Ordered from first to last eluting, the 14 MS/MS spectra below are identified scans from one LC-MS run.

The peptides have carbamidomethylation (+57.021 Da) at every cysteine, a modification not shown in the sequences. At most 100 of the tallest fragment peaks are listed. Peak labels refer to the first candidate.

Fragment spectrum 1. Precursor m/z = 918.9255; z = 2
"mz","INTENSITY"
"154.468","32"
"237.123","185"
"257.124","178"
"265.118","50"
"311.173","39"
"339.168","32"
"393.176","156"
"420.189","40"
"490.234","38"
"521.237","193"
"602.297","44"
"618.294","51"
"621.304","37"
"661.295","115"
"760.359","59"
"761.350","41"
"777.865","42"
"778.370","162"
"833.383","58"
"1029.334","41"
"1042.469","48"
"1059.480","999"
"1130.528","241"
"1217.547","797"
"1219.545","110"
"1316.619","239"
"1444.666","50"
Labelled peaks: 490.234 y6, 618.294 y7, 833.383 y9, 1059.480 y11, 1130.528 y12, 1217.547 y13, 1316.619 y14, 1444.666 y15, 265.118 b2, 393.176 b3, 521.237 b4, 778.370 b7, 1219.545 b11, 777.865 y16-18^2, 602.297 b5-18, 760.359 b7-18, 761.350 b7-17, 237.123 a2, 257.124 internal QQ, 420.189 internal YQQ
Proposed peptides:
1) TYQQVSAPESQQGGSGGR - 99%
From protein: Protein LSM14 homolog B (NEZAVI_LOCUS8923, A0A9P0HCZ5)
Protein positions: 227-244
Observed mass: 1835.836 Da
Order not fixed by the main ion series: T1-Y2, P8-E9, S10-Q11, G13-R18

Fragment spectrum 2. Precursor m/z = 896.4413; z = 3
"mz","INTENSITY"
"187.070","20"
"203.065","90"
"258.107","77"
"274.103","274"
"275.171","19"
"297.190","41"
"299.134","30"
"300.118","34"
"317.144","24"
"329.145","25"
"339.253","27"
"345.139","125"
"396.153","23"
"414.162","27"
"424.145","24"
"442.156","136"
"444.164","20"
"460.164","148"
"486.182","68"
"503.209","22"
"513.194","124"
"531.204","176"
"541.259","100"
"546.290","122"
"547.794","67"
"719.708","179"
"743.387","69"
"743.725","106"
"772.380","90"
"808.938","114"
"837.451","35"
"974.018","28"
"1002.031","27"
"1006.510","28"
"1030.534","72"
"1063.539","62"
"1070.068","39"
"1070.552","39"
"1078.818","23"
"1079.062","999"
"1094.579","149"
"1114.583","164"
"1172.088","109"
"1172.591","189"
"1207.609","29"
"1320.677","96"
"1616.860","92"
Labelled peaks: 275.171 y2, 546.290 y5, 772.380 y7, 1094.579 y10, 547.794 y10^2, 1320.677 y12, 1616.860 y15, 808.938 y15^2, 1002.031 y19^2, 1030.534 y20^2, 1079.062 y21^2, 1114.583 y22^2, 1172.088 y23^2, 1207.609 y24^2, 203.065 b2, 274.103 b3, 345.139 b4, 460.164 b5, 531.204 b6, 1070.068 y21-18^2, 1070.552 y21-17^2, 442.156 b5-18, 513.194 b6-18, 317.144 a4, 503.209 a6, 187.070 internal DA, 258.107 internal DAA, 297.190 internal PAK, 299.134 internal PGGS, 329.145 internal AADA, 541.259 internal PGGSIE, 1172.591 y23^2+i
Proposed peptides:
1) SDAADAPGGSIEPAKPEPPKPEPSSQK - 99%
From protein: Uncharacterized protein (NEZAVI_LOCUS9933, A0A9P0HF77)
Protein positions: 26-52
Observed mass: 2686.302 Da
Order not fixed by the main ion series: S1-D2, G9-E12, P13-K15, P16-E17, P18-K20, P21-E22, P23-S25, Q26-K27

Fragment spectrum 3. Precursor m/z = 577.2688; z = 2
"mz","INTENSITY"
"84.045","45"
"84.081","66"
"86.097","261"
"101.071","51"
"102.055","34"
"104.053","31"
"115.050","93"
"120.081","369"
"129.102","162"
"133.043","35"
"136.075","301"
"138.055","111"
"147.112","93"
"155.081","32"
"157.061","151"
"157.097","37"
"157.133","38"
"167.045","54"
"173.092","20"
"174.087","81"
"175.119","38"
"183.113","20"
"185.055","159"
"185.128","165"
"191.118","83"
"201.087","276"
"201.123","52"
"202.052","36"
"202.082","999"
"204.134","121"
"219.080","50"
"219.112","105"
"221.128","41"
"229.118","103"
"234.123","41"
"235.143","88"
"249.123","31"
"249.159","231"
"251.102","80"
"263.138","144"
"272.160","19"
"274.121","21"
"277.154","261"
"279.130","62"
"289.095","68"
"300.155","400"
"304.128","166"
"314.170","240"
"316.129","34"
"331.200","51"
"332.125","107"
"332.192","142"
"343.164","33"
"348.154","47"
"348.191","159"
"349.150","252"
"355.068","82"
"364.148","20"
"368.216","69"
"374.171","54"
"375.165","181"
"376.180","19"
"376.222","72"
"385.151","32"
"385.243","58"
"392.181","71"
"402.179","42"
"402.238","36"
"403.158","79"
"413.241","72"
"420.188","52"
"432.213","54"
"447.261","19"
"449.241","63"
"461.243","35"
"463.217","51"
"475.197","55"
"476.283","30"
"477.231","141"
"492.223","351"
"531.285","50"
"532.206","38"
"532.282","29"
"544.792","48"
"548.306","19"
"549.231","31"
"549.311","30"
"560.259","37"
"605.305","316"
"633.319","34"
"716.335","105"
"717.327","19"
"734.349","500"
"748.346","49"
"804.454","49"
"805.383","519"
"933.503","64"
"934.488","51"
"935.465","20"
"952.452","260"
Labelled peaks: 147.112 y1, 204.134 y2, 332.192 y3, 492.223 y4, 605.305 y5, 734.349 y6, 805.383 y7, 952.452 y8, 202.082 b2, 349.150 b3, 420.188 b4, 549.231 b5, 129.102 y1-18, 475.197 y4-17, 716.335 y6-18, 717.327 y6-17, 185.055 b2-17, 332.125 b3-17, 402.179 b4-18, 403.158 b4-17, 532.206 b5-17, 174.087 a2, 173.092 internal AE-28, 191.118 internal FA-28, 201.087 internal AE, 219.112 internal FA, 274.121 internal IC, 289.095 internal CQ, 314.170 internal AEI, 348.154 internal FAE, 84.045 imm E-18, 84.081 imm K-17, 86.097 imm L/I, 101.071 imm Q, 102.055 imm E, 120.081 imm F, 133.043 imm C(cam)
Proposed peptides:
1) SNFAEICQGK - 99%
From protein: Protein transport protein Sec31A (NEZAVI_LOCUS9602, A0A9P0HEH4)
Protein positions: 373-382
Observed mass: 1152.523 Da
Order not fixed by the main ion series: S1-N2

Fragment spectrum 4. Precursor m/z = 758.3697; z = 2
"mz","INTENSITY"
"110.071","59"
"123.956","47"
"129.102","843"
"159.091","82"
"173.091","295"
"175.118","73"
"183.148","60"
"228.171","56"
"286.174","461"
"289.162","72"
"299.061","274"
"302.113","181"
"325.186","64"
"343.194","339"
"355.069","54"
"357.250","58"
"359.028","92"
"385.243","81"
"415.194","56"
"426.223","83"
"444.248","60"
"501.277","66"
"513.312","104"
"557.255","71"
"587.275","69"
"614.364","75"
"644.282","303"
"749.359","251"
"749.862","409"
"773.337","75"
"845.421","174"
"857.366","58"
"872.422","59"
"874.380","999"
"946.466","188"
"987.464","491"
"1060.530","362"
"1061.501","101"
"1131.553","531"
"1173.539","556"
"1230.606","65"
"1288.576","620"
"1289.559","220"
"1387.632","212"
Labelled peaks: 175.118 y1, 289.162 y2, 426.223 y3, 557.255 y4, 644.282 y5, 773.337 y6, 874.380 y7, 987.464 y8, 1173.539 y9, 587.275 y9^2, 1288.576 y10, 1387.632 y11, 228.171 b2, 343.194 b3, 857.366 y7-17, 325.186 b3-18, 749.359 prec-18^2, 749.862 prec-17^2, 302.113 internal DW, 415.194 internal DWL, 110.071 imm H, 159.091 imm W
Proposed peptides:
1) KVDWLTESMHNR - 99%
From protein: Eukaryotic initiation factor 4A (NEZAVI_LOCUS6332, A0A9P0H688)
Protein positions: 300-311
Observed mass: 1514.725 Da
Order not fixed by the main ion series: none

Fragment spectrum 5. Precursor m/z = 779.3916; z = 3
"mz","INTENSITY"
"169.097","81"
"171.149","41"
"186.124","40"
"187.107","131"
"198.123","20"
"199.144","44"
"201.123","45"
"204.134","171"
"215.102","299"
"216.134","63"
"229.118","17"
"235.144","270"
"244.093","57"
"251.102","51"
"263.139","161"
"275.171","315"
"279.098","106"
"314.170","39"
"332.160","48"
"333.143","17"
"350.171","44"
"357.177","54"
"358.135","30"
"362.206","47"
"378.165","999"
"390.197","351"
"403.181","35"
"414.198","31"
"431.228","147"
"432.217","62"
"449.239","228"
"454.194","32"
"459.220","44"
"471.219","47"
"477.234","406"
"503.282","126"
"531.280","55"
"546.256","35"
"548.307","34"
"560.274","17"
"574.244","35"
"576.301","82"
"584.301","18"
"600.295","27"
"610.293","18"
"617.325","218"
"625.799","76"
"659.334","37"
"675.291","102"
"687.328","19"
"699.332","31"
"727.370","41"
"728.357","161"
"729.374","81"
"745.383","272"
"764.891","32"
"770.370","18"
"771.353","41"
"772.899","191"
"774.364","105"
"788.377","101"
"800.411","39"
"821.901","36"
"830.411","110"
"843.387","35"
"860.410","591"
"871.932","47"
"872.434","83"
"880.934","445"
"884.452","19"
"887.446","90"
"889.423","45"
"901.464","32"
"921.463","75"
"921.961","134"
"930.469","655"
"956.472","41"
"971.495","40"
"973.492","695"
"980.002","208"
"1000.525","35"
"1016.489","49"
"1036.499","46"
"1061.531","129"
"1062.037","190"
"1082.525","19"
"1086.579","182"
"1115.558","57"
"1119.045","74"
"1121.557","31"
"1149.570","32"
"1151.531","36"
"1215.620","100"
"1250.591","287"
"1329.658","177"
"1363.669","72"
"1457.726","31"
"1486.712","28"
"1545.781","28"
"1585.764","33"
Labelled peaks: 204.134 y2, 275.171 y3, 390.197 y4, 503.282 y5, 617.325 y6, 745.383 y7, 860.410 y8, 973.492 y9, 1086.579 y10, 1215.620 y11, 1329.658 y12, 772.899 y14^2, 830.411 y15^2, 880.934 y16^2, 930.469 y17^2, 980.002 y18^2, 1061.531 y19^2, 1119.045 y20^2, 215.102 b2, 378.165 b3, 477.234 b4, 576.301 b5, 1250.591 b11, 625.799 b11^2, 1363.669 b12, 186.124 y2-18, 600.295 y6-17, 727.370 y7-18, 728.357 y7-17, 843.387 y8-17, 956.472 y9-17, 821.901 y15-17^2, 871.932 y16-18^2, 921.463 y17-18^2, 921.961 y17-17^2, 971.495 y18-17^2, 459.220 b4-18, 659.334 b6-18, 774.364 b7-18, 187.107 a2, 350.171 a3, 449.239 a4, 548.307 a5, 171.149 internal VV-28, 198.123 internal SK-18, 199.144 internal VV, 201.123 internal VT, 216.134 internal SK, 229.118 internal LD, 235.144 internal YV-28, 244.093 internal NE, 251.102 internal DY-28, 263.139 internal YV, 279.098 internal DY, 357.177 internal NEI, 358.135 internal DQN, 362.206 internal YVV, 403.181 internal VTDS, 414.198 internal NIDA, 471.219 internal LDQN, 872.434 y16-18^2+i, 1062.037 y19^2+i
Proposed peptides:
1) VDYVVTDSKNEILDQNIDAGK - 99%
From protein: GOLD domain-containing protein (NEZAVI_LOCUS4080, A0A9P0EE29)
Protein positions: 56-76
Observed mass: 2335.153 Da
Order not fixed by the main ion series: S8-K9, G20-K21

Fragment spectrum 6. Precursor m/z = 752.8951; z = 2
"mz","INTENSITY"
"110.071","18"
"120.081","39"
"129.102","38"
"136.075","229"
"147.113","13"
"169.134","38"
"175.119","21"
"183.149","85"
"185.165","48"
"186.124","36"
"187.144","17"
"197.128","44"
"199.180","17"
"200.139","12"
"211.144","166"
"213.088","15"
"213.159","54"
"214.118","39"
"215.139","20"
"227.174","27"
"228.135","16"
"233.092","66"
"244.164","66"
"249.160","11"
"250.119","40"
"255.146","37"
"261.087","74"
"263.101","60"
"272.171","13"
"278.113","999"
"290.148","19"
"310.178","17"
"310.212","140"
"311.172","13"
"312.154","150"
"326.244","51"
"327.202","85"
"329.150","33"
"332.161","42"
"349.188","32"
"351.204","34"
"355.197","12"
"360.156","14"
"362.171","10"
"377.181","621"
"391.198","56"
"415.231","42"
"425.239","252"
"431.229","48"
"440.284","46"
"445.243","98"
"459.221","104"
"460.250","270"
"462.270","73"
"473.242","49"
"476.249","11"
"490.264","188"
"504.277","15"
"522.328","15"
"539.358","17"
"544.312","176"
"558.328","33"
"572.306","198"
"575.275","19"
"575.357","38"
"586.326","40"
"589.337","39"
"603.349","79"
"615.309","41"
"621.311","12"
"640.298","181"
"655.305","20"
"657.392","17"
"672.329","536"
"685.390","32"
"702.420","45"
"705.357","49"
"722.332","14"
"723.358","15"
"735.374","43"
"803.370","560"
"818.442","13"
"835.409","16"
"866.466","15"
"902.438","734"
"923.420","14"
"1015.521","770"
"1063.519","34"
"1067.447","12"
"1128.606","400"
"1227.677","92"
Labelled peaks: 175.119 y1, 272.171 y2, 460.250 y4, 575.275 y5, 672.329 y6, 803.370 y7, 902.438 y8, 1015.521 y9, 1128.606 y10, 1227.677 y11, 278.113 b2, 377.181 b3, 490.264 b4, 603.349 b5, 702.420 b6, 255.146 y2-17, 655.305 y6-17, 261.087 b2-17, 360.156 b3-17, 473.242 b4-17, 586.326 b5-17, 685.390 b6-17, 250.119 a2, 349.188 a3, 462.270 a4, 575.357 a5, 185.165 internal VI-28, 186.124 internal NV-28, 199.180 internal IL-28, 213.088 internal PD, 213.159 internal VI, 214.118 internal NV, 227.174 internal IL, 326.244 internal VIL, 327.202 internal NVI, 440.284 internal NVIL, 136.075 imm Y
Proposed peptides:
1) YNVILVMPDTSPR - 99%
From protein: S-formylglutathione hydrolase (NEZAVI_LOCUS12201, A0A9P0MT61)
Protein positions: 75-87
Observed mass: 1503.776 Da
Order not fixed by the main ion series: Y1-N2, T10-S11

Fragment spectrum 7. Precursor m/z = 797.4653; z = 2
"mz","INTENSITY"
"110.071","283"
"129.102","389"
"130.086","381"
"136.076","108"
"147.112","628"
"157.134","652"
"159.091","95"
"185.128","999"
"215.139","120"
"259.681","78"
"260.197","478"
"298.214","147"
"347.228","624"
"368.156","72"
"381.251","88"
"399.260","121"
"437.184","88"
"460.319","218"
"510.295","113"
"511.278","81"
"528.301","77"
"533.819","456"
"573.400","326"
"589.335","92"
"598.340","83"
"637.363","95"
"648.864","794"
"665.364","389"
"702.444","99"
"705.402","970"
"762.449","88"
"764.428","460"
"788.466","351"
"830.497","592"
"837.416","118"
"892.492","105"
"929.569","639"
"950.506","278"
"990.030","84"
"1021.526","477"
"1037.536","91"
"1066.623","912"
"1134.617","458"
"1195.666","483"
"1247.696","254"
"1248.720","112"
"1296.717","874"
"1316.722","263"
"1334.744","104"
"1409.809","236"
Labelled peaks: 147.112 y1, 260.197 y2, 347.228 y3, 460.319 y4, 573.400 y5, 702.444 y6, 830.497 y7, 929.569 y8, 1066.623 y9, 533.819 y9^2, 1195.666 y10, 598.340 y10^2, 1296.717 y11, 648.864 y11^2, 1409.809 y12, 705.402 y12^2, 185.128 b2, 298.214 b3, 399.260 b4, 528.301 b5, 665.364 b6, 764.428 b7, 892.492 b8, 1021.526 b9, 511.278 b9^2, 1134.617 b10, 1247.696 b11, 1334.744 b12, 129.102 y1-18, 130.086 y1-17, 589.335 y10-18^2, 381.251 b4-18, 510.295 b5-18, 1316.722 b12-18, 157.134 a2, 637.363 a6, 788.466 prec-18^2, 215.139 internal IT, 368.156 internal TEH, 110.071 imm H
Proposed peptides:
1) AIITEHVQELLSLK - 99%
From protein: Prolyl-tRNA synthetase (NEZAVI_LOCUS3256, A0A9P0H018)
Protein positions: 906-919
Observed mass: 1592.916 Da
Order not fixed by the main ion series: A1-I2

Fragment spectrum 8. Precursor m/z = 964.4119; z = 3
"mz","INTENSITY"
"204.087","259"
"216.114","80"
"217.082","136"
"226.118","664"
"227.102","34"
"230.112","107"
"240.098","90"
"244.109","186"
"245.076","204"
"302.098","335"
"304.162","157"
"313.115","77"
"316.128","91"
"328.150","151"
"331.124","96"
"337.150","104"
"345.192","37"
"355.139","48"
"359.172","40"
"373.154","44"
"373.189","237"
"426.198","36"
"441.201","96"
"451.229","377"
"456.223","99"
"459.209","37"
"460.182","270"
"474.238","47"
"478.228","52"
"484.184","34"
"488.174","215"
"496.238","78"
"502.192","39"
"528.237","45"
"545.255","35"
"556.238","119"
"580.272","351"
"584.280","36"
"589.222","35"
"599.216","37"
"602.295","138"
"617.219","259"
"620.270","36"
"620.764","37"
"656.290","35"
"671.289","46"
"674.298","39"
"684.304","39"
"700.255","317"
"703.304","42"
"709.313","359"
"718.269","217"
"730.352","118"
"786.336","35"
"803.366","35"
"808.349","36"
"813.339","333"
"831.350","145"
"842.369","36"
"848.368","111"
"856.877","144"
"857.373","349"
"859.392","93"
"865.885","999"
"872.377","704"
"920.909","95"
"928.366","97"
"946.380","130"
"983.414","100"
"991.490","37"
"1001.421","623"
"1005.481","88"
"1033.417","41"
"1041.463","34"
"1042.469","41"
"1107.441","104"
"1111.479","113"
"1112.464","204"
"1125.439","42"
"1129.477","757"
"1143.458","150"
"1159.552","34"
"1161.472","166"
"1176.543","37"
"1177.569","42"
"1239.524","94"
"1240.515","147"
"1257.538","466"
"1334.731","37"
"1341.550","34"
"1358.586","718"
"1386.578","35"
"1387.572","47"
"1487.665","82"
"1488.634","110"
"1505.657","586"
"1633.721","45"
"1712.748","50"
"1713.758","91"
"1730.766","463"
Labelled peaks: 304.162 y2, 451.229 y3, 226.118 y3^2, 580.272 y4, 709.313 y5, 872.377 y6, 1001.421 y7, 1129.477 y8, 1257.538 y9, 1358.586 y10, 1505.657 y11, 1633.721 y12, 1730.766 y13, 865.885 y13^2, 245.076 b2, 302.098 b3, 488.174 b4, 617.219 b5, 718.269 b6, 831.350 b7, 946.380 b8, 1033.417 b9, 1161.472 b10, 1386.578 b12, 983.414 y7-18, 556.238 y8-18^2, 1239.524 y9-18, 620.270 y9-18^2, 620.764 y9-17^2, 1341.550 y10-17, 671.289 y10-17^2, 1488.634 y11-17, 808.349 y12-18^2, 1712.748 y13-18, 856.877 y13-18^2, 857.373 y13-17^2, 920.909 y14-18^2, 700.255 b6-18, 813.339 b7-18, 928.366 b8-18, 1143.458 b10-18, 1240.515 b11-18, 217.082 a2, 460.182 a4, 589.222 a5, 216.114 internal GW-28, 230.112 internal TQ, 244.109 internal GW, 313.115 internal DSQ-18, 316.128 internal WE, 331.124 internal DSQ, 373.189 internal PQF, 459.209 internal ETID, 474.238 internal PQFT, 502.192 internal EGWE, 602.295 internal PQFTQ, 730.352 internal PQFTQQ, 1387.572 b12+i, 1713.758 y13-18+i
Proposed peptides:
1) DEGWETIDSQPQFTQQEYEEFER - 99%
From protein: EF-hand domain-containing protein (NEZAVI_LOCUS2724, A0A9P0EBB8)
Protein positions: 325-347
Observed mass: 2890.214 Da
Order not fixed by the main ion series: D1-E2, E22-R23

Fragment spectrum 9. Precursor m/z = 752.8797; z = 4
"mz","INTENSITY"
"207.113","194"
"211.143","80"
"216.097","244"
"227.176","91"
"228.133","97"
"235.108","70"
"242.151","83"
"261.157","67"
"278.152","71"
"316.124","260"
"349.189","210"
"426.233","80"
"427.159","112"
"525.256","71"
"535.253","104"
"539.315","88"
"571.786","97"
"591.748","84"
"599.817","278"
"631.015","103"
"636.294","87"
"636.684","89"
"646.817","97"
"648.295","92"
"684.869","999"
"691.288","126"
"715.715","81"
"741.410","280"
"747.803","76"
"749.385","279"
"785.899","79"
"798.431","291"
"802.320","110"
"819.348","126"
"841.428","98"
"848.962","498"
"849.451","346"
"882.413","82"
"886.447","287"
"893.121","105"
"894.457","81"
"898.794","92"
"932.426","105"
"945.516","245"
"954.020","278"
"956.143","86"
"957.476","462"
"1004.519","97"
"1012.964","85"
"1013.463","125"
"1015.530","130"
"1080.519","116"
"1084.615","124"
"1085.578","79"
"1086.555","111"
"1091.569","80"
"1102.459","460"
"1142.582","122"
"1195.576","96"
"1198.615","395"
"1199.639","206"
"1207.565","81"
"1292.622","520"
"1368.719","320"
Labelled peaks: 278.152 y2, 349.189 y3, 535.253 y5, 636.294 y6, 749.385 y7, 886.447 y8, 957.476 y9, 1198.615 y11, 599.817 y11^2, 1368.719 y13, 684.869 y13^2, 741.410 y14^2, 798.431 y15^2, 848.962 y16^2, 954.020 y18^2, 316.124 b4, 1102.459 b11, 945.516 y18-17^2, 427.159 b5-17, 591.748 b12-17^2, 648.295 b13-17^2, 207.113 internal FS-28, 211.143 internal PL, 216.097 internal TN, 227.176 internal IL, 228.133 internal NI, 235.108 internal FS, 242.151 internal LQ, 426.233 internal PLTN, 539.315 internal PLTNI
Proposed peptides:
1) SGGNQAFSHDTPLTNIGILQAHLTGEAMK - 99%
From protein: Protein UBASH3A homolog (NEZAVI_LOCUS4061, A0A9P0E9N3)
Protein positions: 403-431
Observed mass: 3007.490 Da
Order not fixed by the main ion series: S1-N4, Q5-T11, P12-L13, G17-I18, L19-Q20, G25-E26, M28-K29

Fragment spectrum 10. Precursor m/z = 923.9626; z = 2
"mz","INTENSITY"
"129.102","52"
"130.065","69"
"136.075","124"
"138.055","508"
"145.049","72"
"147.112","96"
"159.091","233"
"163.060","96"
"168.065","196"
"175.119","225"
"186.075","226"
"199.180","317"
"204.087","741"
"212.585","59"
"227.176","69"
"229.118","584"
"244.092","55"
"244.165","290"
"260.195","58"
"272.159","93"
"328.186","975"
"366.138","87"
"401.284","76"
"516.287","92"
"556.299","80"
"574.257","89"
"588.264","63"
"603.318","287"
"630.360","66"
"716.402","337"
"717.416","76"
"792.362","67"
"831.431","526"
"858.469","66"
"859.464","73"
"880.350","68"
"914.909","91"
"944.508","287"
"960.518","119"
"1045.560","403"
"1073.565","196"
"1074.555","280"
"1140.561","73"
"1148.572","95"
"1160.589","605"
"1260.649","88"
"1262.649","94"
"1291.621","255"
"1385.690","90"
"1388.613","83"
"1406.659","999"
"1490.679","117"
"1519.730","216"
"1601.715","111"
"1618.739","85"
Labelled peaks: 175.119 y1, 516.287 y4, 603.318 y5, 716.402 y6, 831.431 y7, 944.508 y8, 1045.560 y9, 1160.589 y10, 1291.621 y11, 1406.659 y12, 1519.730 y13, 229.118 b2, 328.186 b3, 556.299 b5
Proposed peptides:
1) IDVIDMDTIDLSNLNR - 99%
From protein: NEDD8-activating enzyme E1 catalytic subunit (NEZAVI_LOCUS11858, A0A9P0HIL1)
Protein positions: 76-91
Observed mass: 1845.911 Da
Order not fixed by the main ion series: I1-D2, N13-N15

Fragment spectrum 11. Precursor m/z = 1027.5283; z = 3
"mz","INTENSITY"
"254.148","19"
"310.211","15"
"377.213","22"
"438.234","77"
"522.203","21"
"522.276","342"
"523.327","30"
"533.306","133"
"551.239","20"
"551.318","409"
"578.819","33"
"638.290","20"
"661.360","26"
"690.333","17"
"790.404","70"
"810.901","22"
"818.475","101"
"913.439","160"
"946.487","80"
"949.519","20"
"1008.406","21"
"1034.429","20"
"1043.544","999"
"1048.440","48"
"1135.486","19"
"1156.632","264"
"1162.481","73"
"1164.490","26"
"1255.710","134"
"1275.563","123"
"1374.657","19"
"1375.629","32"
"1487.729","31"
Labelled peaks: 377.213 y3, 533.306 y5, 661.360 y6, 790.404 y7, 946.487 y9, 1043.544 y10, 522.276 y10^2, 1156.632 y11, 578.819 y11^2, 1255.710 y12, 438.234 b5, 551.318 b6, 818.475 b9, 949.519 b10, 254.148 internal PGV, 310.211 internal PVI
Proposed peptides:
1) GPSPVIPAVMQYENDNLVIPGVEQGVTTR - 90%
From protein: SUEL-type lectin domain-containing protein (NEZAVI_LOCUS14677, A0A9P0HS40)
Protein positions: 66-94
Observed mass: 3079.563 Da
Order not fixed by the main ion series: G1-V5, P7-V9, Q11-L17, G21-V22, G25-V26, T27-R29

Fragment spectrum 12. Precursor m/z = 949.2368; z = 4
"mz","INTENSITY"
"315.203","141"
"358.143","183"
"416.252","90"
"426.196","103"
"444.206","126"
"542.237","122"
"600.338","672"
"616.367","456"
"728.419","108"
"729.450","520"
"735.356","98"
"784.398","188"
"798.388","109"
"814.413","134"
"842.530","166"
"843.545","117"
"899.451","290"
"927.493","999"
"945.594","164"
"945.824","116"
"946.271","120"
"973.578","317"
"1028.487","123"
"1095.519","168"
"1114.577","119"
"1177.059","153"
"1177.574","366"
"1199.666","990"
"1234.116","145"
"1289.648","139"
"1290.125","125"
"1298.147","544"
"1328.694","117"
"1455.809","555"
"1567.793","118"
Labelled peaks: 315.203 y3, 416.252 y4, 616.367 y6, 729.450 y7, 842.530 y8, 973.578 y9, 1199.666 y11, 600.338 y11^2, 1328.694 y12, 814.413 b7, 927.493 b8, 1567.793 b14, 784.398 b14^2, 899.451 b16^2, 1177.059 b22^2, 1298.147 b24^2, 1289.648 b24-17^2, 358.143 internal PEM, 444.206 internal NVET, 542.237 internal PSGWN
Proposed peptides:
1) KPICSIDIPSGWNVETGKPTDGIEPEMLISLTAPK - 90%
From protein: NAD(P)H-hydrate epimerase (NEZAVI_LOCUS12606, A0A9P0MTP2)
Protein positions: 170-204
Observed mass: 3792.918 Da
Order not fixed by the main ion series: K1-D7, P9-V14, E15-T16, G17-G22, P25-E26, S30-L31, A33-K35

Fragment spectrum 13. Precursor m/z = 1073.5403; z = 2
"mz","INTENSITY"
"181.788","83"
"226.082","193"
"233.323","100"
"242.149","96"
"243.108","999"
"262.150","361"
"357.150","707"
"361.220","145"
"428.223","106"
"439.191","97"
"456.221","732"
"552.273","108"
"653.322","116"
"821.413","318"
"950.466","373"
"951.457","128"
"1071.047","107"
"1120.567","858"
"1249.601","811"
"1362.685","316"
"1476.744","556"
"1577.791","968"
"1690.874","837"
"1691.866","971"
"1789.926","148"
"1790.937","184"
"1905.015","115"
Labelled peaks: 262.150 y2, 361.220 y3, 821.413 y7, 950.466 y8, 1120.567 y10, 1249.601 y11, 1362.685 y12, 1476.744 y13, 1577.791 y14, 1690.874 y15, 1789.926 y16, 243.108 b2, 357.150 b3, 456.221 b4, 226.082 b2-17, 439.191 b4-17, 552.273 b5-17, 653.322 b6-17, 428.223 a4, 1691.866 y15+i, 1790.937 y16+i
Proposed peptides:
1) NQNVLTNLEGLESEMLVSR - 99%
From protein: Protein lava lamp-like (NEZAVI_LOCUS9771, A0A9P0HDU5)
Protein positions: 753-771
Observed mass: 2145.066 Da
Order not fixed by the main ion series: N1-Q2, G10-L11, S13-L16, S18-R19

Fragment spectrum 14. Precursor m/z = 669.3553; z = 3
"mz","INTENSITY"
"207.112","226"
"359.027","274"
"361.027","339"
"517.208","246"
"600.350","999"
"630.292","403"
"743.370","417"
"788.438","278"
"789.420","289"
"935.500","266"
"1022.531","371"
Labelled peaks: 600.350 y5, 788.438 y7, 935.500 y8, 1022.531 y9, 630.292 b6, 743.370 b7
Proposed peptides:
1) LLCGADLLQSFSTPGLWK - 90%
From protein: Nicotinamide-nucleotide adenylyltransferase (NEZAVI_LOCUS13130, A0A9P0HMJ5)
Protein positions: 144-161
Observed mass: 2005.044 Da
Order not fixed by the main ion series: L1-D6, L8-Q9, S12-T13, P14-K18

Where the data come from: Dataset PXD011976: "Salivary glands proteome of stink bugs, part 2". Taxon: Nezara viridula. Salivary gland proteomes of two phytophagous stink bugs, the invasive brown marmorated stink bug and the native southern green stink bug, were characterised by LC-MS/MS to compare salivary protein functions relevant to plant-insect interactions. This part of the dataset holds the southern green stink bug sample. Experimental condition: material: salivary glands; sex and stage: mature female; extract: soluble protein extract, trypsin digest. The digesting enzyme was trypsin. Recorded on Q Exactive Plus.